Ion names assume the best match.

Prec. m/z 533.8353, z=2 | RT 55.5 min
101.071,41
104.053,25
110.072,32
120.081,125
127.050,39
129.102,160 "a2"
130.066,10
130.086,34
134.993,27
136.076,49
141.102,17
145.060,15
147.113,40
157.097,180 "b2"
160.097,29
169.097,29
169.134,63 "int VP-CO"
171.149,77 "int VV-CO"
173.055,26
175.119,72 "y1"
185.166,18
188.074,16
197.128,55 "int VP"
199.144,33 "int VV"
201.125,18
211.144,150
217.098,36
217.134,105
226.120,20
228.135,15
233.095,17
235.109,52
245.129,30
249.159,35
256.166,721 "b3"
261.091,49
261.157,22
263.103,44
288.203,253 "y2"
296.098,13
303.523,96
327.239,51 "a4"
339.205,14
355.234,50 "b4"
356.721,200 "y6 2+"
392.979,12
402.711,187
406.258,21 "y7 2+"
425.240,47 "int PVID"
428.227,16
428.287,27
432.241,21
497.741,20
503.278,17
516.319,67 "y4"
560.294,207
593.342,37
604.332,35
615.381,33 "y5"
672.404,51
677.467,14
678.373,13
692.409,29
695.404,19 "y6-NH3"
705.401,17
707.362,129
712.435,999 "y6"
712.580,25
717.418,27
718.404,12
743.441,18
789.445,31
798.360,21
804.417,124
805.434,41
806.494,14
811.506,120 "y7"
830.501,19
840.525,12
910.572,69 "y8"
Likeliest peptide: GVVVPVIDLR
Match confidence: high, 99%
PTMs: none
Elemental formula: C49H87N13O13
Error: +1.3 ppm
Matched intensity: 57%
Bond coverage: 7 of 9
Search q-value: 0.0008
From protein: Chemotaxis protein CheW (KB449_14575, A0ABT6THJ0)
Position in protein: 51-60
Neutral mass: 1065.656 Da
Order not fixed by the main ion series: G1-V2, I7-D8

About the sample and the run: The sample was taken from Cohnella sp. The sample: strain: 56 VKM B-36720; genome: JAZDQE000000000; material: culture supernatant (secretome); extract: in-gel tryptic digest. Digestion was done with trypsin. Setup: Q Exactive HF, HCD.